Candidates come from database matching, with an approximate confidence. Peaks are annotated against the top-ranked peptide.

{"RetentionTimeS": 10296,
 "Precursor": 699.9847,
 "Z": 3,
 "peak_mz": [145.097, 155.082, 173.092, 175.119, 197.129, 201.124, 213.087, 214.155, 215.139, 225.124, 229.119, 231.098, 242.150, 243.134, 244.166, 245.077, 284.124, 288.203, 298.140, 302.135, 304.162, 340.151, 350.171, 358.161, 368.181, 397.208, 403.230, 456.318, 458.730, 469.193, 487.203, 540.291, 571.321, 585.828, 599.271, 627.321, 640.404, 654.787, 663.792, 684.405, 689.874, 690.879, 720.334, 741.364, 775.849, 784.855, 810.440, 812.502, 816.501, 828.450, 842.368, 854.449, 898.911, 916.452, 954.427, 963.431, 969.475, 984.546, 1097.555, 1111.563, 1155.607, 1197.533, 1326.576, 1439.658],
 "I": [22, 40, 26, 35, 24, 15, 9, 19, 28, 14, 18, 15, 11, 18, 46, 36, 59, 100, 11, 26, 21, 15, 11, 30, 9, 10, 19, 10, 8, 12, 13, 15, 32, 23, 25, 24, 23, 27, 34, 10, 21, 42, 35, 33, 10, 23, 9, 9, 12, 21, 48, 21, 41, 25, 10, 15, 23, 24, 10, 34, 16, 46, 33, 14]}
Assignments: 175.12 y1 +R, 304.16 y2 +E, 403.23 y3 +V, 540.29 y4 +H, 627.32 y5 +S, 741.36 y6 +N, 854.45 y7 +L, 969.48 y8 +D, 1197.53 y9 +C[+125.0477], 599.27 y9^2, 1326.58 y10 +E, 663.79 y10^2, 1439.66 y11 +L, 720.33 y11^2, 784.86 y12^2 +E, 842.37 y13^2 +D, 898.91 y14^2 +L, 963.43 y15^2 +E, 173.09 b2 +AT, 302.14 b3 +E, 654.79 y10-H2O^2, 775.85 y12-H2O^2, 954.43 y15-H2O^2, 155.08 b2-H2O, 284.12 b3-H2O, 397.21 b4-H2O, 145.10 a2, 201.12 internal LD-CO, 213.09 internal TE-H2O, 215.14 internal EL-CO, 225.12 internal EL-H2O, 229.12 internal LD, 231.10 internal TE, 243.13 internal EL, 245.08 internal DE, 340.15 internal ELD-H2O, 358.16 internal ELD, 487.20 internal ELDE
Possible identities:
1) ATELDELEC[+125.0477]DLNSHVER (99%)
Modified residues: N-ethylmaleimide on C9
Precursor error: +0.1 ppm
Intensity explained: 62%
Organism: Drosophila melanogaster
Neutral mass: 2096.932 Da

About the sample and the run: Sampled organism(s): Drosophila melanogaster. Digest: trypsin. Mass spectrometer: Q Exactive Plus. Fragmentation method: HCD.